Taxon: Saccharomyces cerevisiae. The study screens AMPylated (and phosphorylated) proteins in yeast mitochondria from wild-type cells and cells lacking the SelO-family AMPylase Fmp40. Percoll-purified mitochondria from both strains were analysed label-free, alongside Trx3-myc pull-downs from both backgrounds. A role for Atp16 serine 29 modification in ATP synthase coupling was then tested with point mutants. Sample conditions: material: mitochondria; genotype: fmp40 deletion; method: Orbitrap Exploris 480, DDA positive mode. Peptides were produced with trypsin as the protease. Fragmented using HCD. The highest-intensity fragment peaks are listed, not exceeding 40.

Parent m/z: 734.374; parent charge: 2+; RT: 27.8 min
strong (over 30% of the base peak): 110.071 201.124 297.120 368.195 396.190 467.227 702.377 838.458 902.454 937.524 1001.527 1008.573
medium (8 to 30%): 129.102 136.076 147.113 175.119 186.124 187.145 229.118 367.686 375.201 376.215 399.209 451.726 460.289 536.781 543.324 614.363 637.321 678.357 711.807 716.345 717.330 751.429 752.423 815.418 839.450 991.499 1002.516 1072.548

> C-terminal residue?
That is arginine (R).

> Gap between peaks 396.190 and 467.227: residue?
For a gap of 71.037, the match is alanine (A), with residue mass 71.037.

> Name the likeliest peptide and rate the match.
[-17.0265]-QANVAVSHAM[+15.9949]LATR (very high)

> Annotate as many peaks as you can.
y1+ = 175.12; y4+ = 460.29; y6+ = 678.36; y7+ = 815.42; y8+ = 902.45; y8++ = 451.73; y9+ = 1001.53; y10+ = 1072.55; y10++ = 536.78; b3+ = 297.12; b4+ = 396.19; b5+ = 467.23; y5-CH4SO+ = 543.32; y6-CH4SO+ = 614.36; y7-H2O++ = 399.21; y8-CH4SO+ = 838.46; y9-CH4SO+ = 937.52; a4+ = 368.20; parent-CH4SO++ = 702.38; H immonium = 110.07

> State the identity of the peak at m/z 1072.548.
At m/z 1072.548: y10+, corresponding to the last 10 residues (AVSHAMLATR), charge 1+.

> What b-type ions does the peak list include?
b3, b4 and b5.